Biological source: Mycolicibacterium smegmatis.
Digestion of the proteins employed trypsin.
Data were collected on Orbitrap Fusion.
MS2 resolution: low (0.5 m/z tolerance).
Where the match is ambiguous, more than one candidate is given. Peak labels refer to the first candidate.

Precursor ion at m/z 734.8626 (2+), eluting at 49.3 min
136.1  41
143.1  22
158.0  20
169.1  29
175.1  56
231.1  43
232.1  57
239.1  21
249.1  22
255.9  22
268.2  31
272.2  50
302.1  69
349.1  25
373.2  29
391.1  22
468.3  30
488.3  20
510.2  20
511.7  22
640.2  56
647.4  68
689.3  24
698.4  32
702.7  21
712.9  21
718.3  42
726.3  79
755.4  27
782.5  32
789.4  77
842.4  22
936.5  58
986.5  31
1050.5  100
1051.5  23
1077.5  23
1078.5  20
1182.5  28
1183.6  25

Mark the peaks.
175.1 = y1, 647.4 = y6, 718.3 = y7, 789.4 = y8, 936.5 = y9, 1050.5 = y10, 249.1 = b2, 158.0 = y1-17, 231.1 = b2-18, 302.1 = b3-18, 1077.5 = b11-18, 726.3 = parent-18^2, 1051.5 = y10+i

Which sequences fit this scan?
FTAVNFAAGSEQAR
Match confidence: 0.99

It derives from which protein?
asparagine synthase (glutamine-hydrolyzing) (asnB, A0R058), residues 251 to 264.

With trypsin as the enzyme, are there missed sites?
Zero.

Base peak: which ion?
m/z 1050.5 is due to y10, that is, the last 10 residues (NFAAGSEQAR), charge 1+.

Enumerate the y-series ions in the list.
y1, y6, y7, y8, y9 and y10.